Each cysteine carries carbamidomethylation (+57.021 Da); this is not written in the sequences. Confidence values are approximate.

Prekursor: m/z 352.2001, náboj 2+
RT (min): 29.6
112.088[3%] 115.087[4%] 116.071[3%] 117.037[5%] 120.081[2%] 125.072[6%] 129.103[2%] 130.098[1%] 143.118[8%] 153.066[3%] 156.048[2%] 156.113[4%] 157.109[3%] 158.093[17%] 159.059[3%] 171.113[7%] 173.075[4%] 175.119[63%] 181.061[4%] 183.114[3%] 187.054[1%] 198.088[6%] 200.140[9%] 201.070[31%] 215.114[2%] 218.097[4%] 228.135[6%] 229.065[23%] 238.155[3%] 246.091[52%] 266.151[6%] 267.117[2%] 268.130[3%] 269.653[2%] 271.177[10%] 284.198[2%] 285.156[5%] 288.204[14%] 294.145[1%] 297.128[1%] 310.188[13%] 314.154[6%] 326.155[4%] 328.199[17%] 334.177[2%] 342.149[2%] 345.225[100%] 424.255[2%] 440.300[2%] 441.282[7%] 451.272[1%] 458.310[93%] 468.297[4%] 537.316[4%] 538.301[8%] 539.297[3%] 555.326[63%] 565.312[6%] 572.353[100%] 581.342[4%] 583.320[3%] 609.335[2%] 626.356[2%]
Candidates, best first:
* MNIGLR, 0.70
* MNLGIR, 0.30
I/L variants: identical fragment masses.
What each peak is (best match):
ion	m/z
imm. R-NH3	112.088
internal-IG-CO	143.118
y1-H2O	157.109
y1-NH3	158.093
internal-IG	171.113
y1	175.119
internal-NI-CO	200.140
a2	218.097
internal-NI	228.135
b2-NH3	229.065
b2	246.091
y2-NH3	271.177
internal-IGL	284.198
internal-NIG	285.156
y2	288.204
y3-NH3	328.199
b3-NH3	342.149
y3	345.225
y4-H2O	440.300
y4-NH3	441.282
y4	458.310
y5-NH3	555.326
y5	572.353

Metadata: Source species: Homo sapiens. Cleaved with trypsin. Peptide fragmentation: HCD.